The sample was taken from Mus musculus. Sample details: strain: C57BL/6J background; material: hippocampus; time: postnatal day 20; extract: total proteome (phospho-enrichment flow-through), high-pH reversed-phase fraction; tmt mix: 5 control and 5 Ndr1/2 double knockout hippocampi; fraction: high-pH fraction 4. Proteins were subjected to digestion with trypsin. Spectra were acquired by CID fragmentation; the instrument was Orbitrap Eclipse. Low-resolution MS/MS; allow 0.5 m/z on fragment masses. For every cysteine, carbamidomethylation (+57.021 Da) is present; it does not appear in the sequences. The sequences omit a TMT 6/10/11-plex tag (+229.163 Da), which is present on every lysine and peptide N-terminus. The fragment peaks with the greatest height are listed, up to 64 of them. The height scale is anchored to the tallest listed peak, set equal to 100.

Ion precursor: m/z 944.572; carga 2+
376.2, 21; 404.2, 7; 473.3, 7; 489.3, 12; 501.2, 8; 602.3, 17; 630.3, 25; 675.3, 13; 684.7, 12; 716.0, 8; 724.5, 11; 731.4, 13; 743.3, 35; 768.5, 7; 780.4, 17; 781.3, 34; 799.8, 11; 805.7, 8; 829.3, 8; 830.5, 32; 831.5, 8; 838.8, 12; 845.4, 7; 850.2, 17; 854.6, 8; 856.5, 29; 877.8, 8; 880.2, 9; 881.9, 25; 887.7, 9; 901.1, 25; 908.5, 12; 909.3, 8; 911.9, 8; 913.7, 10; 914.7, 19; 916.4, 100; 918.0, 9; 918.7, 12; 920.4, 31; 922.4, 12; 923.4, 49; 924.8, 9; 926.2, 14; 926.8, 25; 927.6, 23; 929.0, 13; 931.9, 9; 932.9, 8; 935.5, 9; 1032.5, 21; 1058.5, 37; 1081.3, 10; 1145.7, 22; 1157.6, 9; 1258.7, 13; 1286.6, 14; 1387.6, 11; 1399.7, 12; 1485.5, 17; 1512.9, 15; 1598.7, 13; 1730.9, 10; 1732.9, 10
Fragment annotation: 376.2: y1 +K, 489.3: y2 +I, 602.3: y3 +L, 731.4: y4 +Q(deam), 830.5: y5 +V, 1032.5: y7 +SD, 1145.7: y8 +L, 1258.7: y9 +I, 1387.6: y10 +E, 501.2: b3 +GTI, 630.3: b4 +E, 743.3: b5 +I, 856.5: b6 +L, 1058.5: b8 +SD, 1157.6: b9 +V, 1286.6: b10 +Q(deam), 1399.7: b11 +L, 1512.9: b12 +I, 473.3: a3, 935.5: prec-H2O²⁺, 831.5: y5 isotope
Top candidate: GTIEILSDVQ(deam)LIK
Estimated confidence: 0.99
Calculated mass: 1887.1334 Da
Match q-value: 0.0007
From protein: Large ribosomal subunit protein uL10 (Rplp0, P14869)
Protein positions: 150-162
Species: Mus musculus
Neutral mass: 1887.129 Da
Residues the ladder does not order: G1-I3, S7-D8